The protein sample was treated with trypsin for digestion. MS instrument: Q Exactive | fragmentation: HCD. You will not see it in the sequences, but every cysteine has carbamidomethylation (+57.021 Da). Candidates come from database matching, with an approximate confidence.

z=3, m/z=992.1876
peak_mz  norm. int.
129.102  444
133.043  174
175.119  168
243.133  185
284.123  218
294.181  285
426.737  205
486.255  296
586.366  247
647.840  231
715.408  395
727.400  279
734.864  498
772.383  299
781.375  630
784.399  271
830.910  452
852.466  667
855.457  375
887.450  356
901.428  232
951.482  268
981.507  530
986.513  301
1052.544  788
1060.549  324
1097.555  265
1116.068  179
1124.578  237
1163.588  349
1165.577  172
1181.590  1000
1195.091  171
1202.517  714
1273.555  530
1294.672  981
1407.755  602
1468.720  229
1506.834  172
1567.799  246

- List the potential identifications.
  KLEDQLQGGQLEEVILQ(+0.98)AEHELNLAR [0.99]

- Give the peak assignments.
  - 175.12: y1
- 243.13: int LE
- 426.74: y7^2
- 486.26: b4
- 586.37: y5
- 647.84: y11^2
- 715.41: y6
- 727.40: b6
- 734.86: b13^2
- 784.40: b14^2
- 852.47: y7
- 855.46: b7
- 951.48: b9-H2O
- 981.51: y8
- 986.51: prec-NH3^3
- 1052.54: y9
- 1060.55: y19^2
- 1097.56: b10
- 1116.07: y20-NH3^2
- 1124.58: y20^2
- 1163.59: y10-H2O
- 1181.59: y10
- 1195.09: b21^2
- 1294.67: y11
- 1407.76: y12
- 1468.72: b13
- 1506.83: y13
- 1567.80: b14